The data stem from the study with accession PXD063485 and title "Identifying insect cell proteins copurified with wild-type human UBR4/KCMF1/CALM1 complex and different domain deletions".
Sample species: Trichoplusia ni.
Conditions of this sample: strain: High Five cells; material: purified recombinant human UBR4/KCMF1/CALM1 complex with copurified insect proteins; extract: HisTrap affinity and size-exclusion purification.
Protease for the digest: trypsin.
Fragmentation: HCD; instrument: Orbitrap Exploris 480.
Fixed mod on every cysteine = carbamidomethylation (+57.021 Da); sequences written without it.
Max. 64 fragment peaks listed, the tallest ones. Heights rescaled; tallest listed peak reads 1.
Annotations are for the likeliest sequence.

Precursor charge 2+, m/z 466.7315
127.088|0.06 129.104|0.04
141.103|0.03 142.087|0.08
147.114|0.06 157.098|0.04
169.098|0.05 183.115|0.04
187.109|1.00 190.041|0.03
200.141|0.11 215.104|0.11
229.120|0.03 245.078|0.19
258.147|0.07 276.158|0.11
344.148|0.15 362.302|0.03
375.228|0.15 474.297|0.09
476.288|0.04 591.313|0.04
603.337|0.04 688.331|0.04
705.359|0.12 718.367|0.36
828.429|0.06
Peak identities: 147.114 y1 +K; 276.158 y2 +E; 375.228 y3 +V; 474.297 y4 +V; 603.337 y5 +E; 718.367 y6 +D; 215.104 b2 +DV; 129.104 y1-H2O; 258.147 y2-H2O; 187.109 a2; 229.120 EV internal; 245.078 DE internal; 344.148 VDE internal
Likeliest peptide: DVDEVVEK
Probability: 99%
Other candidates: none close
Molecular formula: C39H65N9O17; Monoisotopic mass: 931.4498 Da; Share of listed intensity explained: 76%; Cleavages seen: 6 of 7; Protein: Kinesin-like protein KIF20B isoform X1 (LOC113499871, A0A7E5W7P1); Residues the ladder does not order: D1-V2